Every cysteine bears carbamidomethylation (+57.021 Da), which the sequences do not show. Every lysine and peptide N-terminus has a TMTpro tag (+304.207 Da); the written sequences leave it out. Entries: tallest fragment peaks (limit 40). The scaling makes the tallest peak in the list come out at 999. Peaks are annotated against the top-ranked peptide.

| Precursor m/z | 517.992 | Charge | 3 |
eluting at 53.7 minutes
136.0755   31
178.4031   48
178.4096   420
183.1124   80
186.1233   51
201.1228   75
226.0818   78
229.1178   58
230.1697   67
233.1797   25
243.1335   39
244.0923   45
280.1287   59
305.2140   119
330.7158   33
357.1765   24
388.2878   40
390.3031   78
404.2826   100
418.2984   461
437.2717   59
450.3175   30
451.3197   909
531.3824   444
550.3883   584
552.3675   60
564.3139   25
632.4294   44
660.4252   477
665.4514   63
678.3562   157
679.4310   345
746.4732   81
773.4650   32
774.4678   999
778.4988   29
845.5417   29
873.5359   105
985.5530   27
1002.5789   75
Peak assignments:
internal VE-CO: 201.1228
internal EN-H2O: 226.0818
internal VE: 229.1178
internal LE: 243.1335
internal EN: 244.0923
cleaved tag: 305.2140
internal LEN: 357.1765
a1: 390.3031
b1: 418.2984
y1: 451.3197
b2: 531.3824
y2: 550.3883
a3: 632.4294
b3: 660.4252
y3: 679.4310
a4: 746.4732
b4: 774.4678
y4: 778.4988
a5: 845.5417
b5: 873.5359
b6-NH3: 985.5530
b6: 1002.5789
Matches:
- ILENVEVK [99%]
Modified residues: only the fixed ones
Formula: C58[13C]14H124N12[15N]4O20
Explained intensity: 79%
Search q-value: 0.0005
Source protein: Peptidyl-prolyl cis-trans isomerase D (PPID, Q08752)
Location: 161-168

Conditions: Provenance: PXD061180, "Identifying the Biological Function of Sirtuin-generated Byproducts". This sample is of Homo sapiens origin. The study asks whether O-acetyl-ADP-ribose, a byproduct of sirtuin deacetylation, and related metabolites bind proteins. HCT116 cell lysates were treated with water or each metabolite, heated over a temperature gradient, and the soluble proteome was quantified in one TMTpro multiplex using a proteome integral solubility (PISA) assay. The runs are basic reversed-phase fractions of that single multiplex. Sample details: strain: HCT116; material: cell lysate; extract: soluble fraction after 48-58 °C heat gradient; multiplexed treatments: water control, O-acetyl-ADP-ribose, ADP-ribose, nicotinamide, NAD, AMP (1 mM each). Proteins were proteolysed with trypsin. Which instrument and fragmentation? Orbitrap Fusion Lumos and HCD.